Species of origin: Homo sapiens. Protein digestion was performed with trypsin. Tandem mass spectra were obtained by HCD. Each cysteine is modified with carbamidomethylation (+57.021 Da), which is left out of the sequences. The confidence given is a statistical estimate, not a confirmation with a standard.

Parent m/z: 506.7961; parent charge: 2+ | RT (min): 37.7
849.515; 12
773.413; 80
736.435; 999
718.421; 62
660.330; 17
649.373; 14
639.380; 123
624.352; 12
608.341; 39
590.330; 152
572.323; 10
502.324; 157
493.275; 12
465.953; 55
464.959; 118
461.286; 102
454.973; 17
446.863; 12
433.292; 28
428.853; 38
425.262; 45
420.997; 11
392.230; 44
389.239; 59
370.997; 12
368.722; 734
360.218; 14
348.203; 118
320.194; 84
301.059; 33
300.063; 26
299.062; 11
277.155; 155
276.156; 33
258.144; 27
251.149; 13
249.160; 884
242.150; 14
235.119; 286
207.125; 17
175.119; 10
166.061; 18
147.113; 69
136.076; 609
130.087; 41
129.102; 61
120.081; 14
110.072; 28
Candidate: YLPHLIEK
Confidence: 99%
Molecular formula: C49H77N11O12
Precursor error: +2.3 ppm
Intensity explained: 89%
Cleavages seen: 7 of 7
Precursor neutral mass: 1011.578 Da
Order not shown by the fragments: none
Ion assignments: 110.072: Imm-H, 129.102: y1-H2O+, 130.087: y1-NH3+, 136.076: Imm-Y, 147.113: y1+, 207.125: int(PH-CO), 235.119: int(PH), 249.160: a2+, 251.149: int(HL), 258.144: y2-H2O+, 276.156: y2+, 277.155: b2+, 320.194: y5++, 348.203: int(LPH), 360.218: b6-H2O++, 368.722: y6++, 389.239: y3+, 425.262: y7++, 461.286: int(LPHL), 493.275: int(HLIE), 502.324: y4+, 590.330: int(PHLIE), 624.352: b5+, 639.380: y5+, 718.421: y6-H2O+, 736.435: y6+, 849.515: y7+